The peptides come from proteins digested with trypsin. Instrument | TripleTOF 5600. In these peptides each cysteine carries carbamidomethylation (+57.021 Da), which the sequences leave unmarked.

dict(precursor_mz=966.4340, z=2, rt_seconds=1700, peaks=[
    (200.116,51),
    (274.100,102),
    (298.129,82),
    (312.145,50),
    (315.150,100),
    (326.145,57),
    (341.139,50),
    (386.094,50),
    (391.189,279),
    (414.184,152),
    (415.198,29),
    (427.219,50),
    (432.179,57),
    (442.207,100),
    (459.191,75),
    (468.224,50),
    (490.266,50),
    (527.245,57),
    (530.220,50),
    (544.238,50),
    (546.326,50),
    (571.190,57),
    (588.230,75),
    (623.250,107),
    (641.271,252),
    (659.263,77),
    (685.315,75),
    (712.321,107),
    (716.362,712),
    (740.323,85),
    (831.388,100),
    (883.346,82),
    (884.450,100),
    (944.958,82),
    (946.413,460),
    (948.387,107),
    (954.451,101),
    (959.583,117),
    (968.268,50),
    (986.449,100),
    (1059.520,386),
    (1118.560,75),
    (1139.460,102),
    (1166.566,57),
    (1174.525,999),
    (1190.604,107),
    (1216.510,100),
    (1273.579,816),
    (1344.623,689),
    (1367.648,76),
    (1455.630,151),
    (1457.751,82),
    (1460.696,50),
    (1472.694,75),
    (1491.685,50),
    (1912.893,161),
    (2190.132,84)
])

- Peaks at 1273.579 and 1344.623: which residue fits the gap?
  Gap of 71.044 observed, consistent with residue mass 71.037 for alanine (A).

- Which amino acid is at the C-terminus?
  Residue: arginine (R).

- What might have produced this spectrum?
  EGSWQAVDIDDPEVSER
Confidence: good
Lower-ranked matches: none found

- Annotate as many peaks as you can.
  b3 274.100
internal WQ 315.150
y3 391.189
internal GSWQ 459.191
y4 490.266
b5 588.230
b6-H2O 641.271
b6 659.263
y6 716.362
b7-H2O 740.323
y7 831.388
y8 946.413
b9 986.449
y9 1059.520
y10 1174.525
b11 1216.510
y11 1273.579
y12 1344.623
y13-NH3 1455.630
y13 1472.694

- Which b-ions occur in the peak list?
  b3, b5, b6, b9 and b11.

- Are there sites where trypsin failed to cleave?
  Count: 0.